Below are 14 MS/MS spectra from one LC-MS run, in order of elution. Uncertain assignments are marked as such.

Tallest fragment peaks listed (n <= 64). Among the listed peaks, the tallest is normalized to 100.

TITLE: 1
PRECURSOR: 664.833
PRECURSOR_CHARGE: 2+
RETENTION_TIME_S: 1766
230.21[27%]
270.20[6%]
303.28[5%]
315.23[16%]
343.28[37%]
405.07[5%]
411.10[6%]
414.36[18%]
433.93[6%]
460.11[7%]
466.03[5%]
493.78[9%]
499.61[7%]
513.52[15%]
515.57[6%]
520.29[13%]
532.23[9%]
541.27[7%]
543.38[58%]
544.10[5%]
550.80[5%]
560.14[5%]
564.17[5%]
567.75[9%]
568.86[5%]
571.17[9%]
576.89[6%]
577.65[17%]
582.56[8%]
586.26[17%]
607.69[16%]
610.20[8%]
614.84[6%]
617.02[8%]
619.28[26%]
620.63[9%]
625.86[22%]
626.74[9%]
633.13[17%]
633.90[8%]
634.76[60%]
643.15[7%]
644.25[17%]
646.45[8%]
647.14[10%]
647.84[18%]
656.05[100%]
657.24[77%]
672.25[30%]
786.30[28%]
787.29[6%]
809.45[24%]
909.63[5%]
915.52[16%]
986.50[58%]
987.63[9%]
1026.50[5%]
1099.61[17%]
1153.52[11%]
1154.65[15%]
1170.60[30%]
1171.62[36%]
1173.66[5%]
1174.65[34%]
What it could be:
1) [+229.1629]-IAEEHGC[+57.0215]QR, probability 99%
Fragment assignments:
* 656.05 = p-H2O(2+)
* 986.50 = y8
* 543.38 = b3
* 343.28 = b1
* 672.25 = b4
* 786.30 = y6
* 809.45 = b5
* 414.36 = b2
* 915.52 = y7
* 315.23 = a1
* 1154.65 = b8
* 520.29 = y4
* 987.63 = y8 M+1
* 493.78 = y8(2+)
* 787.29 = y6 M+1
* 303.28 = y2
* 1026.50 = b7

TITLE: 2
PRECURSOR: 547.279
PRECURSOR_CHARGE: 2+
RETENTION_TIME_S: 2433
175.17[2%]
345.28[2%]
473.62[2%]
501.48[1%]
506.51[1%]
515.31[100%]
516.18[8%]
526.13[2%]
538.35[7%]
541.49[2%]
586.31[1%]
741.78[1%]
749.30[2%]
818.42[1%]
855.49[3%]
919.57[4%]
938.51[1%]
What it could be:
1) [+229.1629]-DQLM[+15.9949]ADR, probability 90%
Fragment assignments:
* 538.35 = p-H2O(2+)
* 919.57 = b6
* 345.28 = b1
* 175.17 = y1

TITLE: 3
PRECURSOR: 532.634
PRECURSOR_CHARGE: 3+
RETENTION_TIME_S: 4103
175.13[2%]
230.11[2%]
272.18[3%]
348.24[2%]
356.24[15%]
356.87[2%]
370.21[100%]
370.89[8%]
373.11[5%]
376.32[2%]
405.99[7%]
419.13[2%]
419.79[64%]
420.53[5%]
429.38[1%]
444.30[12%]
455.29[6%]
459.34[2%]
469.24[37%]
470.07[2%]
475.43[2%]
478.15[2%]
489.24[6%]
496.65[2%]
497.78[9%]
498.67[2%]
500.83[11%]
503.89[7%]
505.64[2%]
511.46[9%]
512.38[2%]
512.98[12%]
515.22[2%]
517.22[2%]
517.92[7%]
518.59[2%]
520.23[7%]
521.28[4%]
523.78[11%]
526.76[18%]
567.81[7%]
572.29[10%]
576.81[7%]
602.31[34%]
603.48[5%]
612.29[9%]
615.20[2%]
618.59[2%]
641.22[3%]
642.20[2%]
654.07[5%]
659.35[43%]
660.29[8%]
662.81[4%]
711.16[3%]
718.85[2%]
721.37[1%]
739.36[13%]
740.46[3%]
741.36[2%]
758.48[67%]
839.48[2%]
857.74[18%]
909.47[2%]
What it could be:
1) [+229.1629]-C[+57.0215]VLHVVSQATPR, probability 99%
Fragment assignments:
* 370.21 = b4(2+) or y10(3+)
* 758.48 = y7
* 419.79 = b5(2+)
* 659.35 = y6
* 469.24 = b6(2+)
* 602.31 = b3
* 526.76 = p-H2O(3+)
* 356.24 = y3-NH3
* 739.36 = b4
* 512.98 = b7(2+)
* 444.30 = y4
* 572.29 = y5
* 612.29 = b9(2+)
* 497.78 = y9(2+)
* 660.29 = y6 M+1
* 576.81 = b8(2+)
* 567.81 = b8-H2O(2+)
* 503.89 = b7-H2O(2+)
* 489.24 = b2
* 373.11 = y3
* 662.81 = b10(2+)
* 272.18 = y2
* 740.46 = b4 M+1

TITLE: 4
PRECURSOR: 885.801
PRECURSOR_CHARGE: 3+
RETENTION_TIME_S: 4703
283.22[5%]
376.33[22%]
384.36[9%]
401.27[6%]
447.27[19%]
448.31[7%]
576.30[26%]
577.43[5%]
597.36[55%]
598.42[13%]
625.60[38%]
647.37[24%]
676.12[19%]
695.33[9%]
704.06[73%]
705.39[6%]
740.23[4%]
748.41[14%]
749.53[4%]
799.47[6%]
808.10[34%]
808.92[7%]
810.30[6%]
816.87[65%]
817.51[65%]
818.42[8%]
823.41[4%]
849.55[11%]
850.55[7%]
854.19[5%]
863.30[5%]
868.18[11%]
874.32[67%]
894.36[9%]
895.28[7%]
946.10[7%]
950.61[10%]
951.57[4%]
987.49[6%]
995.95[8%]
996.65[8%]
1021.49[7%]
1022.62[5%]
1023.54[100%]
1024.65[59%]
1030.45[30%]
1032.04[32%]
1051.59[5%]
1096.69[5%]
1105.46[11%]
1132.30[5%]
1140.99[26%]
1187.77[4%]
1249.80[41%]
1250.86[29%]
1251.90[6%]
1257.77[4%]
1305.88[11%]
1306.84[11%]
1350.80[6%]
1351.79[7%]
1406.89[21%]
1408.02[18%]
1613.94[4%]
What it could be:
1) [+229.1629]-GNPVPEAEPGQTPTTTTTAEAK[+229.1629], probability 99%
Fragment assignments:
* 1023.54 = b8
* 704.06 = b12(2+)
* 816.87 = y14(2+)
* 1024.65 = b8 M+1
* 597.36 = b4
* 1249.80 = y10
* 625.60 = y10(2+)
* 808.10 = y14-H2O(2+)
* 1030.45 = y18(2+)
* 1250.86 = y10 M+1
* 1140.99 = b21(2+)
* 576.30 = y3
* 647.37 = y4
* 376.33 = y1
* 1406.89 = b12
* 447.27 = y2
* 676.12 = y11(2+)
* 1408.02 = b12 M+1
* 748.41 = y5
* 598.42 = b4 M+1
* 849.55 = y6
* 1105.46 = b20(2+)
* 950.61 = y7
* 894.36 = b7
* 695.33 = b12-H2O(2+) or b12-NH3(2+)
* 995.95 = b18-H2O(2+)
* 850.55 = y6 M+1
* 448.31 = y2 M+1
* 1350.80 = y11
* 401.27 = b2
* 1051.59 = y8
* 577.43 = y3 M+1
* 823.41 = b6
* 749.53 = y5 M+1
* 951.57 = y7 M+1

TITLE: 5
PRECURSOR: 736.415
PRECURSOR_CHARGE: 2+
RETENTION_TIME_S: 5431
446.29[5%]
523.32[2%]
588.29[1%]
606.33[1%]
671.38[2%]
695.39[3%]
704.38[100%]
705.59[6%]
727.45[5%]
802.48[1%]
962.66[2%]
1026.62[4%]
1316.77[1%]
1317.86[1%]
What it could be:
1) [+229.1629]-TDAATLM[+15.9949]FK[+229.1629], probability 90%
Fragment assignments:
* 727.45 = p-H2O(2+)
* 446.29 = b2
* 1026.62 = y7
* 671.38 = b5-H2O
* 523.32 = y2
* 588.29 = b4
* 802.48 = b6

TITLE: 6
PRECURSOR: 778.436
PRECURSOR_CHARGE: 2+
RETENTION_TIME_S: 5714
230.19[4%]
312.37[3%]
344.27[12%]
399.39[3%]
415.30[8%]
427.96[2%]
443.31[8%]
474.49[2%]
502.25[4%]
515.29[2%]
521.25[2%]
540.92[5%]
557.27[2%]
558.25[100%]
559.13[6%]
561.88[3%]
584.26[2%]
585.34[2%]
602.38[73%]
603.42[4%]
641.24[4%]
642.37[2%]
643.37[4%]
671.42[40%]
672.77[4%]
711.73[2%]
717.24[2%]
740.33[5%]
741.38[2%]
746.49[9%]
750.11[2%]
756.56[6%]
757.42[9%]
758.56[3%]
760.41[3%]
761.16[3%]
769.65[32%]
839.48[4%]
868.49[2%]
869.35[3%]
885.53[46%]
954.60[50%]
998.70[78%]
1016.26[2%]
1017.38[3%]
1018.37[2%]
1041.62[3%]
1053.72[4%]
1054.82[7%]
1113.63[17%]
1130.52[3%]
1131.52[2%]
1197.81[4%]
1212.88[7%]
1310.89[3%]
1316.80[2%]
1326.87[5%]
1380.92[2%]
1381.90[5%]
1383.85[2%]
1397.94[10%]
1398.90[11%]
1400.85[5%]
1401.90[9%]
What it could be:
1) [+229.1629]-NVDIPADSVGLAR, probability 99%
Fragment assignments:
* 558.25 = b3
* 998.70 = y10
* 602.38 = y6
* 954.60 = b7
* 885.53 = y9
* 671.42 = b4
* 769.65 = p-H2O(2+)
* 1113.63 = y11
* 344.27 = b1
* 415.30 = a2
* 443.31 = b2
* 559.13 = b3 M+1
* 1381.90 = b12
* 839.48 = b6
* 1197.81 = b10
* 643.37 = a4
* 603.42 = y6 M+1
* 1041.62 = b8
* 1310.89 = b11
* 515.29 = y5
* 868.49 = y9-NH3
* 585.34 = y6-NH3

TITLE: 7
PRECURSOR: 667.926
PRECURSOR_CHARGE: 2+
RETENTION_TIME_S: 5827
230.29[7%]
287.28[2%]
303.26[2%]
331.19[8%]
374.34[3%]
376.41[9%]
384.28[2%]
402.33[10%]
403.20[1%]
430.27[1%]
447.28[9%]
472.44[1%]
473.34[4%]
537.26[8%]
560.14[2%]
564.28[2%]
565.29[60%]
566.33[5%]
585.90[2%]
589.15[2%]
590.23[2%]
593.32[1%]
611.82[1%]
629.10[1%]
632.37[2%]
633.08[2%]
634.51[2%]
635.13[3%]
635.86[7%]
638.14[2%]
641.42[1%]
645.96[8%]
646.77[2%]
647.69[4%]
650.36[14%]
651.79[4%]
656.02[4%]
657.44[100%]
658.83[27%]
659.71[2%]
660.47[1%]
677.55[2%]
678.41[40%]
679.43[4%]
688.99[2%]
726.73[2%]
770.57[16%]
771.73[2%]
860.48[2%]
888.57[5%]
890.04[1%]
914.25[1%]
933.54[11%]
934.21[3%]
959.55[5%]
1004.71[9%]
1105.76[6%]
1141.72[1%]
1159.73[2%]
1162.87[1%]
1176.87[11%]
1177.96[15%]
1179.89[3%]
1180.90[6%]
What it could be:
1) [+229.1629]-TAYIPLAK[+229.1629], probability 99%
Fragment assignments:
* 657.44 = y4
* 565.29 = b3
* 678.41 = b4
* 658.83 = p-H2O(2+)
* 770.57 = y5
* 650.36 = a4
* 933.54 = y6
* 402.33 = b2
* 1004.71 = y7
* 376.41 = y1
* 447.28 = y2
* 331.19 = b1
* 537.26 = a3
* 888.57 = b6
* 959.55 = b7
* 566.33 = b3 M+1
* 679.43 = b4 M+1
* 374.34 = a2
* 771.73 = y5 M+1
* 403.20 = b2 M+1

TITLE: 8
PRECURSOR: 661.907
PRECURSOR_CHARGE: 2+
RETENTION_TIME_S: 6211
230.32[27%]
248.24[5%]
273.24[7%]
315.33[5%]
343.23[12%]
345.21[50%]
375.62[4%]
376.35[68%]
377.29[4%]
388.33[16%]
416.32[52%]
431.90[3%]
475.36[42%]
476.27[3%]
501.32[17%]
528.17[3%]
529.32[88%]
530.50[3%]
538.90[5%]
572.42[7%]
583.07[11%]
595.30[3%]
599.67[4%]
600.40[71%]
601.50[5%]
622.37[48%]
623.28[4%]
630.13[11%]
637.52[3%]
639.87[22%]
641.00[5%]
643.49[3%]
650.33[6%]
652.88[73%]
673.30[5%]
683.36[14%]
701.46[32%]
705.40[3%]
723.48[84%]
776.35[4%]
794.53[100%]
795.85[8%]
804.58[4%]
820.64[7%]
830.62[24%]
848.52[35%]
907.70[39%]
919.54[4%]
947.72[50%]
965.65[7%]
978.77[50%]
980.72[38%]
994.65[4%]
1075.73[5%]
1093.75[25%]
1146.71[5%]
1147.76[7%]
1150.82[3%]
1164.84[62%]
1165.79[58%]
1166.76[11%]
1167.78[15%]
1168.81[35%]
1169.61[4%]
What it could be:
1) [+229.1629]-DALATFVK[+229.1629], probability 99%
Fragment assignments:
* 794.53 = y5
* 529.32 = b3
* 723.48 = y4
* 652.88 = p-H2O(2+)
* 600.40 = b4
* 376.35 = y1
* 416.32 = b2
* 345.21 = b1
* 978.77 = y7
* 947.72 = b7
* 622.37 = y3
* 475.36 = y2
* 907.70 = y6
* 848.52 = b6
* 701.46 = b5
* 830.62 = b6-H2O
* 501.32 = a3
* 388.33 = a2
* 683.36 = b5-H2O
* 572.42 = a4
* 601.50 = b4 M+1
* 623.28 = y3 M+1
* 377.29 = y1 M+1
* 919.54 = a7
* 530.50 = b3 M+1
* 705.40 = y4-H2O
* 476.27 = y2 M+1

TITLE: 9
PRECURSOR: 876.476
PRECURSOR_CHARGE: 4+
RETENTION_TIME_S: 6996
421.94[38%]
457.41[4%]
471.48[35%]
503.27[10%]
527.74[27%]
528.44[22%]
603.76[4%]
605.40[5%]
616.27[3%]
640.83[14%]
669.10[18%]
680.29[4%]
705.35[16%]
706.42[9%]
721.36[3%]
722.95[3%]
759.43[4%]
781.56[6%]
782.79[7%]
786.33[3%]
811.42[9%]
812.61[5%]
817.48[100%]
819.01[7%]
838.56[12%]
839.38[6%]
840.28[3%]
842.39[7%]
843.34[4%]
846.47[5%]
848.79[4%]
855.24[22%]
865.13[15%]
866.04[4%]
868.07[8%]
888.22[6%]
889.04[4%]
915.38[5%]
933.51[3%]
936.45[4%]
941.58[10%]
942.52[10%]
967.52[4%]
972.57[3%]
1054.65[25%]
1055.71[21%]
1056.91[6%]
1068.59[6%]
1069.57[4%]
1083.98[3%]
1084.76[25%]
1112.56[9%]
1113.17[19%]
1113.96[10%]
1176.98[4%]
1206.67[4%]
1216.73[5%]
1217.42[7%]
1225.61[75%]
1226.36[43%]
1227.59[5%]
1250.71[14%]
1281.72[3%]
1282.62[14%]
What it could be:
1) [+229.1629]-YVVNHVLPGAGPEIVPDVVIHTEGTGC[+57.0215]SK[+229.1629], probability 99%
Fragment assignments:
* 817.48 = y22(3+)
* 1225.61 = y22(2+)
* 421.94 = b5(2+)
* 471.48 = b6(2+)
* 527.74 = b7(2+)
* 1054.65 = b7
* 1055.71 = b7 M+1
* 669.10 = b11(2+)
* 705.35 = b4
* 865.13 = y14(2+)
* 640.83 = b10(2+)
* 838.56 = y6 or b14(2+)
* 941.58 = b6
* 1112.56 = y19(2+)
* 706.42 = b4 M+1
* 842.39 = b5
* 781.56 = y5
* 1068.59 = y8
* 680.29 = y4
* 843.34 = b5 M+1
* 967.52 = y7
* 1069.57 = y8 M+1
* 1281.72 = y23(2+)

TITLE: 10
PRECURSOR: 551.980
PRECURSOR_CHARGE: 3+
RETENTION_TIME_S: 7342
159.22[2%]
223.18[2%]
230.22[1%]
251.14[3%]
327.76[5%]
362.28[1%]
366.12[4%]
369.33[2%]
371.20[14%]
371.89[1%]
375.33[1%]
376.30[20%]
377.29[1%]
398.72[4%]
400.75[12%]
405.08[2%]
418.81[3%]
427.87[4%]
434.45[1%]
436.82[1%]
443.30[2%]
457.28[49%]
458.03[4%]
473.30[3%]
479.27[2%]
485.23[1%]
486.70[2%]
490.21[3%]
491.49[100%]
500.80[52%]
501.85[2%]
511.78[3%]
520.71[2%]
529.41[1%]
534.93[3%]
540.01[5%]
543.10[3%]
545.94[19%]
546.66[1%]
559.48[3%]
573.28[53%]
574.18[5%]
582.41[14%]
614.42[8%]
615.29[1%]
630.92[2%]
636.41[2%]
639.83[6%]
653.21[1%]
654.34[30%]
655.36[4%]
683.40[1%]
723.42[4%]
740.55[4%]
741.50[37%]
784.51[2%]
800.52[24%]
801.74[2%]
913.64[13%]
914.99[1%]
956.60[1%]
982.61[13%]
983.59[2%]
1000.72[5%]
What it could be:
1) [+229.1629]-LAAEWLSYDK[+229.1629], probability 99%
Fragment assignments:
* 491.49 = y2
* 573.28 = b8-H2O(2+)
* 500.80 = b7(2+)
* 457.28 = b6(2+)
* 741.50 = y4
* 654.34 = y3
* 800.52 = b5
* 376.30 = y1
* 371.20 = y4(2+)
* 582.41 = b8(2+)
* 913.64 = b6
* 982.61 = b7-H2O
* 400.75 = b5(2+)
* 614.42 = b4
* 639.83 = b9(2+)
* 327.76 = y3(2+)
* 1000.72 = b7
* 427.87 = y5(2+)
* 723.42 = y4-H2O
* 655.36 = y3 M+1
* 418.81 = y5-H2O(2+)
* 473.30 = y2-H2O
* 630.92 = b9-H2O(2+)
* 983.59 = b7-H2O M+1
* 615.29 = b4 M+1
* 377.29 = y1 M+1

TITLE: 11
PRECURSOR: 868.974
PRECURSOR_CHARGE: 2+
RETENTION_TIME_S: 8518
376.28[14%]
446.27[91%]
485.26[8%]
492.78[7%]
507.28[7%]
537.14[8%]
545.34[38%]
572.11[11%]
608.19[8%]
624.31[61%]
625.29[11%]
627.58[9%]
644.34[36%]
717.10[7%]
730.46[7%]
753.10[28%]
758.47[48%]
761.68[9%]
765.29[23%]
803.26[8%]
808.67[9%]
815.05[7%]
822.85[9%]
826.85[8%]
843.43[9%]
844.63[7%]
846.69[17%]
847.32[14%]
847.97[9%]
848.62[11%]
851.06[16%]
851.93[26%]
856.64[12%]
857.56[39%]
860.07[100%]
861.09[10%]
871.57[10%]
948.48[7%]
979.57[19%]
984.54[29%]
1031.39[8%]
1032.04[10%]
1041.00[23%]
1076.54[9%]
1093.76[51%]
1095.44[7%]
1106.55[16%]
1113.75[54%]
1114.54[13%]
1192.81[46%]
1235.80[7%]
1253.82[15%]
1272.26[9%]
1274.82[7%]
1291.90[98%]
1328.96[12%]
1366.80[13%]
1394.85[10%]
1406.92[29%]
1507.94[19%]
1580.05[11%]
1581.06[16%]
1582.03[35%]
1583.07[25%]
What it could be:
1) [+229.1629]-TDVVNLLESAGFSR, probability 99%
Fragment assignments:
* 860.07 = p-H2O(2+)
* 1291.90 = y12
* 446.27 = b2
* 624.31 = y6
* 1113.75 = b8
* 1093.76 = y10
* 758.47 = b5
* 1192.81 = y11
* 545.34 = b3
* 644.34 = b4
* 984.54 = b7
* 1406.92 = y13
* 979.57 = y9
* 1253.82 = b10-H2O
* 1328.96 = b11
* 625.29 = y6 M+1
* 871.57 = b6
* 843.43 = a6
* 1076.54 = y10-NH3
* 537.14 = y5
* 1274.82 = y12-NH3
* 730.46 = a5

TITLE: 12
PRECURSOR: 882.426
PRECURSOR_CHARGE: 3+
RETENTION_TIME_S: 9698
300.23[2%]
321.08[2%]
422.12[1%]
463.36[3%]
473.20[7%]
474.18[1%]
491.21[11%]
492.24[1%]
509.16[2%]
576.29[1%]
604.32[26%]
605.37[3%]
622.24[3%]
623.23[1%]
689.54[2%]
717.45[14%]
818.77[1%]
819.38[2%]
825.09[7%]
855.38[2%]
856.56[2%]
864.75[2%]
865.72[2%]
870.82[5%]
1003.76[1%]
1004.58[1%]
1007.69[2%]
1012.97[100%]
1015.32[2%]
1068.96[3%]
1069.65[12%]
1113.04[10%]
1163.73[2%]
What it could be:
1) [+42.0106]-MFTSLPSQSLIDDAEIPMVEHSR, probability 90%
Fragment assignments:
* 1012.97 = y18(2+)
* 604.32 = b5-H2O
* 491.21 = b4-H2O
* 1113.04 = y20(2+)
* 825.09 = y22(3+)
* 605.37 = b5-H2O M+1
* 622.24 = b5
* 1068.96 = y19(2+)
* 856.56 = y15(2+)
* 855.38 = y7
* 623.23 = b5 M+1
* 492.24 = b4-H2O M+1

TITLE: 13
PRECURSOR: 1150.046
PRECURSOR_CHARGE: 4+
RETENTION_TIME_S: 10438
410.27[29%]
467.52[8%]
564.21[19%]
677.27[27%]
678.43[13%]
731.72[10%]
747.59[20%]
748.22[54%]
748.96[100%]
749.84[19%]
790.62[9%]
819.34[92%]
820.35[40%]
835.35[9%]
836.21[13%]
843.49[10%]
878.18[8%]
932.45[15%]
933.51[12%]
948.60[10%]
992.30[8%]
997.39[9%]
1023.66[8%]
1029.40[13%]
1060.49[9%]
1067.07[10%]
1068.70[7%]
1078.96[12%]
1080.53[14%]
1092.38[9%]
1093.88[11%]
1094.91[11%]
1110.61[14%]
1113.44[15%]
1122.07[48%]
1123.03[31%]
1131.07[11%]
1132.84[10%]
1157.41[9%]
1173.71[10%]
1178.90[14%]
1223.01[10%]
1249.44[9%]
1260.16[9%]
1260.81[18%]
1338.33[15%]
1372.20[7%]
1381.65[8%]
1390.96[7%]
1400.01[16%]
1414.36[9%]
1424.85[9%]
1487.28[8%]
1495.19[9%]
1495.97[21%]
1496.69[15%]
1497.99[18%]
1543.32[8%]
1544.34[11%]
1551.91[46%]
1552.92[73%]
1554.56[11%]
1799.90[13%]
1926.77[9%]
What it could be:
1) [+229.1629]-WIASC[+57.0215]DDGFSEWDGAMNAIGNM[+15.9949]SVELPPGALQLPGC[+57.0215]EK[+229.1629], probability 45%
2) [+229.1629]-WIASC[+57.0215]DDGFSEWDGAM[+15.9949]NAIGNMSVELPPGALQLPGC[+57.0215]EK[+229.1629], probability 10%
3) something unlisted, probability 45%
Fragment assignments for the first candidate:
* 819.34 = y5
* 1122.07 = y19(2+)
* 1551.91 = b26(2+)
* 820.35 = y5 M+1
* 410.27 = y5(2+)
* 1495.97 = y12
* 932.45 = y6
* 1173.71 = y8
* 1060.49 = y7
* 1926.77 = b15
* 1495.19 = b25(2+)

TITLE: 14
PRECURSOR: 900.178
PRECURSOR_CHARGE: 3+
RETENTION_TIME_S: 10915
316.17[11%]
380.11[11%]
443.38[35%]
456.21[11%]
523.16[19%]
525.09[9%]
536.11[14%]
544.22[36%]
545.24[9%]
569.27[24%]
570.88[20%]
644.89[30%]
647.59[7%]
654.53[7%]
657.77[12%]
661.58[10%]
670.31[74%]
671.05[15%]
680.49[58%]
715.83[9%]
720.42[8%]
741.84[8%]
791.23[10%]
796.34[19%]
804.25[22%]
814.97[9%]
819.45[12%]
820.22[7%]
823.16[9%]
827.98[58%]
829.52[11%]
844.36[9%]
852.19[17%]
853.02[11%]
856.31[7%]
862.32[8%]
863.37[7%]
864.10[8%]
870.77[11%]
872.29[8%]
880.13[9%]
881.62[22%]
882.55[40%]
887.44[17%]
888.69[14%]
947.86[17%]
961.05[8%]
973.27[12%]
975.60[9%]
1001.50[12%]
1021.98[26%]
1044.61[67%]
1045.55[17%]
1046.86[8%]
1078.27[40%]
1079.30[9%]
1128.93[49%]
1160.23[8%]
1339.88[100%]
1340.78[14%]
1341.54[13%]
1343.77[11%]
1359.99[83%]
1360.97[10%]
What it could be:
1) [+229.1629]-ILLPSQYPFAPPDLIFLTPNGR, probability 90%
Fragment assignments:
* 1339.88 = y12
* 1359.99 = b10
* 670.31 = y12(2+)
* 1044.61 = b7
* 827.98 = y15(2+)
* 680.49 = b10(2+)
* 1128.93 = b18(2+)
* 882.55 = b14-H2O(2+)
* 1078.27 = b17(2+)
* 544.22 = y5
* 443.38 = y4
* 1021.98 = b16(2+)
* 569.27 = b3
* 881.62 = b6
* 804.25 = y7
* 1045.55 = b7 M+1
* 1340.78 = y12 M+1
* 456.21 = b2
* 661.58 = y12-H2O(2+)
* 1360.97 = b10 M+1
* 545.24 = y5 M+1

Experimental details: Source species: Paratrimastix pyriformis. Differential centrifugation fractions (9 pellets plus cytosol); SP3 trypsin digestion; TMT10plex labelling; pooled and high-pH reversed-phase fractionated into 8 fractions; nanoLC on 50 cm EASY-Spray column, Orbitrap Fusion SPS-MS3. Recorded for this sample: material: cells; tmt channels: differential centrifugation subcellular fractions (LOPIT). Proteins were digested with trypsin. Which instrument and fragmentation? Orbitrap Fusion and CID. Low-resolution MS/MS; allow 0.5 m/z on fragment masses.